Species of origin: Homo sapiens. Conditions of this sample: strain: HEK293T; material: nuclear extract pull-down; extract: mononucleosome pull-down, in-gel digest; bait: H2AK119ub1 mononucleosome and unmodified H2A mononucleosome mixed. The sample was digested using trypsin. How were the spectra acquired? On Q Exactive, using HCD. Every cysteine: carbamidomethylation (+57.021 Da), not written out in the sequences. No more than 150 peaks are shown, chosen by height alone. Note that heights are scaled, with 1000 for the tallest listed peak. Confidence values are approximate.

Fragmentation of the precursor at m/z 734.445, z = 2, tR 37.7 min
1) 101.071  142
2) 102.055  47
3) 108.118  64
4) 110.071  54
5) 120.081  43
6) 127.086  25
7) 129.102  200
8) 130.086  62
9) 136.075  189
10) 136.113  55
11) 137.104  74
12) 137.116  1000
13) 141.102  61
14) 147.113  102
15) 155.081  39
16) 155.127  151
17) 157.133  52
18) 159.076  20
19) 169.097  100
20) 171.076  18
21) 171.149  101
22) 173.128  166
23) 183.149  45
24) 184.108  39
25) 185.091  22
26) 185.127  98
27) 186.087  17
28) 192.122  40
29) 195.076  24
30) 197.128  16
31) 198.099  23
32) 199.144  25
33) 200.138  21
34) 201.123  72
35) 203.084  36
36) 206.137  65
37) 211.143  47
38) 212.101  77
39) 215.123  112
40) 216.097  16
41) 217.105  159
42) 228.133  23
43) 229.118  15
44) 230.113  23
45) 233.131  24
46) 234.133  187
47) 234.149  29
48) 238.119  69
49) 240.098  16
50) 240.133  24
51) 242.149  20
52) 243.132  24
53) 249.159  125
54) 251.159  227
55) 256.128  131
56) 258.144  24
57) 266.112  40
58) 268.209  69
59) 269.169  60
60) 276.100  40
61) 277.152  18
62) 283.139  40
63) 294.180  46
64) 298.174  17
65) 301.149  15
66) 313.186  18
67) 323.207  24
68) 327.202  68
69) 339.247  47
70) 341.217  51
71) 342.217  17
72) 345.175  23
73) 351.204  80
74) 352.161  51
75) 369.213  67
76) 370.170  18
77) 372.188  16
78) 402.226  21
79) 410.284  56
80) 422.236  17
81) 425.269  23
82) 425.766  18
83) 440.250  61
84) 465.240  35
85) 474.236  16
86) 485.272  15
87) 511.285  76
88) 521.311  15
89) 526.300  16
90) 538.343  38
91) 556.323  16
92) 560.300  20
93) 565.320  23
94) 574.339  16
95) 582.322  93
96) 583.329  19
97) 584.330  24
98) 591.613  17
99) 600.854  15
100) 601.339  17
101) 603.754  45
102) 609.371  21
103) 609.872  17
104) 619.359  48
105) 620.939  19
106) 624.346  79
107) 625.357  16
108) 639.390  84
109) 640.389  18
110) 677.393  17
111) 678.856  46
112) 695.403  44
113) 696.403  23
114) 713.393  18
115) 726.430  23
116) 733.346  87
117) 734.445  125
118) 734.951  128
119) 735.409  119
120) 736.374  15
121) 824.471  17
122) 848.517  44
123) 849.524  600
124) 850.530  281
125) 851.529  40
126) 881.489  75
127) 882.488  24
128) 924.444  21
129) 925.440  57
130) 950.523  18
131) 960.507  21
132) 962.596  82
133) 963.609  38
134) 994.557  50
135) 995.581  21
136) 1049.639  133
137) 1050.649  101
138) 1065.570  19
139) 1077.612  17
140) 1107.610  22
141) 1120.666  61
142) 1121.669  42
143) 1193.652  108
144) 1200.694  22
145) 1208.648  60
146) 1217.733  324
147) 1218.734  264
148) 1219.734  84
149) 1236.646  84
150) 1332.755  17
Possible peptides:
1) K(+8)NPASLPLTQAALK(+8), very high
Modified residues: a heavy SILAC label on K1 and a heavy SILAC label on K14
Monoisotopic mass: 1466.8792 Da
Matched intensity: 52%
Bond coverage: 11 of 13
Source protein: Treacle protein (TCOF1, Q13428)
Species: Homo sapiens
Precursor neutral mass: 1466.875 Da
Interpreted peaks: Q immonium at 101.07, y1-H2O at 137.12, y1 at 155.13, b2-NH3 at 234.13, int PAS-H2O at 238.12, b2 at 251.16, int PAS at 256.13, y2 at 268.21, int NPA at 283.14, int SLP at 298.17, int TQA at 301.15, y3 at 339.25, int PASL at 369.21, int NPAS at 370.17, int TQAA at 372.19, b4-NH3 at 402.23, y4 at 410.28, y8++ at 425.27, int PLTQ at 440.25, int PLTQA at 511.29, y5-NH3 at 521.31, y5 at 538.34, b11-H2O++ at 556.32, b11++ at 565.32, int PLTQAA at 582.32, int PLTQAA isotope at 583.33, y12++ at 609.37, y12++ isotope at 609.87, b6 at 619.36, y6 at 639.39, y6 isotope at 640.39, prec++ at 734.45, prec++ isotope at 734.95, y8 at 849.52, y8 isotope at 850.53, y8 2nd isotope at 851.53, y9 at 962.60, y10 at 1049.64, y10 isotope at 1050.65, y11 at 1120.67, y11 isotope at 1121.67, b12 at 1200.69, y12 at 1217.73, y12 isotope at 1218.73, y12 2nd isotope at 1219.73